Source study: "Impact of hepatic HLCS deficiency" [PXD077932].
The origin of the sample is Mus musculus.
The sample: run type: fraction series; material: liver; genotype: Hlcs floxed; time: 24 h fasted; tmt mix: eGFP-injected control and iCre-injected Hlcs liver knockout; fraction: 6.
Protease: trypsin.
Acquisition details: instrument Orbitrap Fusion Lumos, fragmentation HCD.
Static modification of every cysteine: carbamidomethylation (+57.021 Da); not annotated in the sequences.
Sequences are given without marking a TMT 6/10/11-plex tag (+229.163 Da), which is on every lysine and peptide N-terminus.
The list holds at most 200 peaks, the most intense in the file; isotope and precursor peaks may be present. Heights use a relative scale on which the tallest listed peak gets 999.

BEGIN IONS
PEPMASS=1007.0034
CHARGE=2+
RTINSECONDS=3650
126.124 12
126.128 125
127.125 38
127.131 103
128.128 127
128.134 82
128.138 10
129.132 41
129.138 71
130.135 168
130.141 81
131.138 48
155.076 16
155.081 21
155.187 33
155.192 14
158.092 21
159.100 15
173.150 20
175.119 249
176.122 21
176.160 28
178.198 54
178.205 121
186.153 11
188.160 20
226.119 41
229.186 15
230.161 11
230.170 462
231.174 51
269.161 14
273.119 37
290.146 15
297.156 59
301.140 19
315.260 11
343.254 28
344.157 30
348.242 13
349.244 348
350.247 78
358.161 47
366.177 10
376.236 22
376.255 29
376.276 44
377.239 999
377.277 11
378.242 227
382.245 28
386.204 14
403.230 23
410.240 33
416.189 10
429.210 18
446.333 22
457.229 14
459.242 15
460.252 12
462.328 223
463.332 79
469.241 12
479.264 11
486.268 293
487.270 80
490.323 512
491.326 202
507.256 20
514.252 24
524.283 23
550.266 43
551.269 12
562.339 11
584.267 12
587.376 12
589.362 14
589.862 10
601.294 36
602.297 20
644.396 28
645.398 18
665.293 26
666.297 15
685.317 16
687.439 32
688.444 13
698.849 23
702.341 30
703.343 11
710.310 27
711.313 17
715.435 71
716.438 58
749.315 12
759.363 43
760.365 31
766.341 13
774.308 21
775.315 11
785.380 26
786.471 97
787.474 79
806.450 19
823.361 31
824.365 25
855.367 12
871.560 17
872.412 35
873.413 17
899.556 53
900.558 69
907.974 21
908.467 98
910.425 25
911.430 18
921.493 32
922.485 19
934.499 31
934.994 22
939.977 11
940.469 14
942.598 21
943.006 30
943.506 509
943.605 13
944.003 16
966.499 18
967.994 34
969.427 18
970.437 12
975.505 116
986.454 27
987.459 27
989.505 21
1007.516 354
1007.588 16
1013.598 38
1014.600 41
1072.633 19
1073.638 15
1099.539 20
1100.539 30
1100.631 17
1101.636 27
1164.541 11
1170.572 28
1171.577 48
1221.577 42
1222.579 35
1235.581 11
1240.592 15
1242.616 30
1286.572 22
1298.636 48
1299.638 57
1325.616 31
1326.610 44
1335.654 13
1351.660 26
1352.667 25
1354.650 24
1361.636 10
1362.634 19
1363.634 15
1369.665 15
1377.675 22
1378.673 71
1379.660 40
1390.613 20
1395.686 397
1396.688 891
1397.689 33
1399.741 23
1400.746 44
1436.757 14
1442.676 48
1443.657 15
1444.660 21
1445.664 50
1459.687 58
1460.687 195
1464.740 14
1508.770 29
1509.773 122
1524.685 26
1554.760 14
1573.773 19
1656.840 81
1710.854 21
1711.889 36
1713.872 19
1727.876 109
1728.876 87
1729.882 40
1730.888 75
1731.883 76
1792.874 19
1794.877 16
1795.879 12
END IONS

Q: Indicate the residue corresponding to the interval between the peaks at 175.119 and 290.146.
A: The two peaks differ by 115.027; this matches aspartate (D), residue mass 115.027.

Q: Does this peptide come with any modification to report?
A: Yes. To report: oxidation on M10 and oxidation on M13.

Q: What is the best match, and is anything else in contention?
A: FIPGAALNSM[+15.9949]TDM[+15.9949]LDR
Probability: 99%

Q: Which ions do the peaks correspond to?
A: 126.124: tag reporter; 126.128: tag reporter; 127.125: tag reporter; 127.131: tag reporter; 128.128: tag reporter; 128.134: tag reporter; 128.138: tag reporter; 129.132: tag reporter; 129.138: tag reporter; 130.135: tag reporter; 130.141: tag reporter; 131.138: tag reporter; 158.092: y1-NH3; 175.119: y1; 176.122: y1 13C; 226.119: internal PGA; 230.170: whole tag; 231.174: whole tag 13C; 273.119: y2-NH3; 290.146: y2; 297.156: internal PGAA; 349.244: a1; 350.247: a1 13C; 377.239: b1; 378.242: b1 13C; 386.204: y3-NH3; 403.230: y3; 410.240: internal PGAAL; 462.328: a2; 463.332: a2 13C; 486.268: y4-CH4SO; 487.270: y4-CH4SO 13C; 490.323: b2; 491.326: b2 13C; 524.283: internal PGAALN; 550.266: y4; 551.269: y4 13C; 587.376: b3; 601.294: y5-CH4SO; 602.297: y5-CH4SO 13C; 644.396: b4; 645.398: b4 13C; 665.293: y5; 666.297: y5 13C; 687.439: a5; 688.444: a5 13C; 702.341: y6-CH4SO; 703.343: y6-CH4SO 13C; 715.435: b5; 716.438: b5 13C; 749.315: y6-NH3; 766.341: y6; 786.471: b6; 787.474: b6 13C; 871.560: a7; 899.556: b7; 1013.598: b8; 1014.600: b8 13C; 1072.633: a9; 1073.638: a9 13C; 1100.631: b9; 1362.634: y13-CH4SO; 1363.634: y13-CH4SO 13C; 1399.741: b12-CH4SO; 1459.687: y14-CH4SO

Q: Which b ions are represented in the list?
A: b1, b2, b3, b4, b5, b6, b7, b8 and b9.

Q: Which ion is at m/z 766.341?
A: The peak at m/z 766.341 is y6: the last 6 residues (TDMLDR), charge 1+.